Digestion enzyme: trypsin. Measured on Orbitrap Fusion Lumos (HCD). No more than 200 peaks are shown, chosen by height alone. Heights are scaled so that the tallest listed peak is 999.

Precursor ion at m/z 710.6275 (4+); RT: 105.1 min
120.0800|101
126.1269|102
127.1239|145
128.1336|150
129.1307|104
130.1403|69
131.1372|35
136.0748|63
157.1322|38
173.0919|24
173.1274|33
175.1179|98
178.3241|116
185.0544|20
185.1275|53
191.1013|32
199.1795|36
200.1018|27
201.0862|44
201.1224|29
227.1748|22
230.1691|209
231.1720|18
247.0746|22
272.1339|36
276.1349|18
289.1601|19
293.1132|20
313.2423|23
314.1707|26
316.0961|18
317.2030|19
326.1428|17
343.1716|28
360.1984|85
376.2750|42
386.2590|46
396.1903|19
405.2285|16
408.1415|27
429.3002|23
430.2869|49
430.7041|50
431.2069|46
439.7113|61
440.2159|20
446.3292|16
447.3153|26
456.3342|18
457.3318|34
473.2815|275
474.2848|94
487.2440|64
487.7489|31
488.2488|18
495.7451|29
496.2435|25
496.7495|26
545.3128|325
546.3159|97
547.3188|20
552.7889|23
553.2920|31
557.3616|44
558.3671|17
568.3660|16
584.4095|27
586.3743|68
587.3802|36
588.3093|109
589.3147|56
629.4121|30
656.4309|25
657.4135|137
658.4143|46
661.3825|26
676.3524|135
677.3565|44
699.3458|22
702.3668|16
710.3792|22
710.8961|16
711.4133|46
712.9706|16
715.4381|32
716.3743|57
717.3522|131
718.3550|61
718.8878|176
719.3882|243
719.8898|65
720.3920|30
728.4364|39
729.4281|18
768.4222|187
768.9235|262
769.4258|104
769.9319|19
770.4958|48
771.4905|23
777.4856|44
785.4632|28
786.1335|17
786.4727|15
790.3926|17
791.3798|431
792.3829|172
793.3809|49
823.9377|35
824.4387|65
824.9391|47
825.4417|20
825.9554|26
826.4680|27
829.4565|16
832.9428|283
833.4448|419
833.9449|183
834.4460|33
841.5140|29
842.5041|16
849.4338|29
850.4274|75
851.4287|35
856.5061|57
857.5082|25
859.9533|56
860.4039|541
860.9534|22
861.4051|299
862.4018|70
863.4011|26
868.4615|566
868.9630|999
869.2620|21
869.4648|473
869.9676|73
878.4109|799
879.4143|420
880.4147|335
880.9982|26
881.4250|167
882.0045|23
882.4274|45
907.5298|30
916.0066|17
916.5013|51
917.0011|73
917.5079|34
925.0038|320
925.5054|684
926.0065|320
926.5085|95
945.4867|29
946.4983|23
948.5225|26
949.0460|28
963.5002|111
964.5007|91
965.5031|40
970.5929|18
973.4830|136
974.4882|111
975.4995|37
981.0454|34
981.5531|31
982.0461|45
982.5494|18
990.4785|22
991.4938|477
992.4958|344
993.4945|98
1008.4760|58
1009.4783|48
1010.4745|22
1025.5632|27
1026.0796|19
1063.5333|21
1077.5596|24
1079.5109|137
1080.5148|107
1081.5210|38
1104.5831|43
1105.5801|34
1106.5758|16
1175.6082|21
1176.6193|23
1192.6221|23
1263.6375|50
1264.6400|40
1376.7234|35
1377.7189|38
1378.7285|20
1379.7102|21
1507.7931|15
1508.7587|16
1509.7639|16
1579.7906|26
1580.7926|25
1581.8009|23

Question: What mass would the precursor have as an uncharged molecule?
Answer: Using (m/z − 1.00728) × 4, the mass is 2838.481 Da.

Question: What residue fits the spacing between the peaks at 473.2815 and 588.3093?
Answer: The spacing comes out at 115.0278. That corresponds to aspartate (D), residue mass 115.0269.

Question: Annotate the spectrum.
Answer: 868.9630: y13^2 iso1; 878.4109: b6; 925.5054: y14^2 iso1; 868.4615: y13^2; 860.4039: b6-H2O; 991.4938: b7; 869.4648: y13^2 iso2; 791.3798: b5; 879.4143: b6 iso1; 833.4448: y12^2 iso1; 992.4958: b7 iso1; 880.4147: b6 iso2; 545.3128: b3; 925.0038: y14^2; 926.0065: y14^2 iso2; 861.4051: b6-H2O iso1; 832.9428: y12^2; 473.2815: y4; 768.9235: y11^2 iso1; 719.3882: y10^2 iso1; 230.1691: intact tag; 768.4222: y11^2; 833.9449: y12^2 iso2; 718.8878: y10^2; 792.3829: b5 iso1; 881.4250: b6 iso3; 128.1336: reporter ion; 127.1239: reporter ion; 657.4135: internal AEVK[TMT6plex]; 1079.5109: y9; 973.4830: b7-H2O; 676.3524: b4; 717.3522: y6; 974.4882: b7-H2O iso1; 963.5002: a7; 588.3093: y5; 1080.5148: y9 iso1; 129.1307: reporter ion; 769.4258: y11^2 iso2; 126.1269: reporter ion; 993.4945: b7 iso2; 175.1179: y1; 546.3159: b3 iso1; 926.5085: y14^2 iso3; 474.2848: y4 iso1; 964.5007: a7 iso1; 360.1984: y3; 869.9676: y13^2 iso3; 862.4018: b6-H2O iso2; 130.1403: reporter ion; 586.3743: internal EVK[TMT6plex]; 719.8898: y10^2 iso2; 824.4387: y12-H2O^2 iso1; 136.0748: Y immonium; 718.3550: y6 iso1; 1008.4760: y8; 859.9533: y13-NH3^2; 589.3147: y5 iso1; 185.1275: internal IA; 793.3809: b5 iso2; 430.2869: b2; 1009.4783: y8 iso1; 824.9391: y12-H2O^2 iso2; 658.4143: internal AEVK[TMT6plex] iso1; 201.0862: internal AE; 677.3565: b4 iso1; 557.3616: internal K[TMT6plex]AQ; 1104.5831: b8; 965.5031: a7 iso2; 157.1322: internal IA-CO; 1081.5210: y9 iso2; 975.4995: b7-H2O iso2; 199.1795: internal II-CO; 272.1339: y2-NH3; 587.3802: internal EVK[TMT6plex] iso1; 823.9377: y12-H2O^2; 131.1372: reporter ion; 457.3318: internal VK[TMT6plex]; 1105.5801: b8 iso1; 173.1274: internal SI-CO; 834.4460: y12^2 iso3; 720.3920: y10^2 iso3; 201.1224: internal SI; 343.1716: y3-NH3; 200.1018: internal AQ; 408.1415: internal YED; 863.4011: b6-H2O iso3; 314.1707: internal IAE; 880.9982: b12^2; 656.4309: internal VK[TMT6plex]AQ; 173.0919: internal AE-CO; 429.3002: internal K[TMT6plex]A; 1176.6193: b9 iso1; 247.0746: internal DM; 227.1748: internal II; 699.3458: y6-H2O; 1010.4745: y8 iso2; 1175.6082: b9; 293.1132: internal YE; 825.4417: y12-H2O^2 iso3; 547.3188: b3 iso2; 769.9319: y11^2 iso3; 289.1601: y2; 317.2030: b1; 231.1720: intact tag iso1; 916.0066: y14-H2O^2; 558.3671: internal K[TMT6plex]AQ iso1; 568.3660: internal EVK[TMT6plex]-H2O; 1106.5758: b8 iso2

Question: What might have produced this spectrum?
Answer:
  [TMT6plex]-SLDMDSIIAEVK[TMT6plex]AQYEDIANR [confident]

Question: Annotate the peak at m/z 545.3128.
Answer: The ion observed at m/z 545.3128 is b3. It represents the first 3 residues (SLD), charge 1+.

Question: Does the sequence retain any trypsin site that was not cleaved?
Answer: Total missed: 1 (after K12).

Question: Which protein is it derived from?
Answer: Keratin, type II cytoskeletal 8 (KRT8, P05787), residues 253 to 273.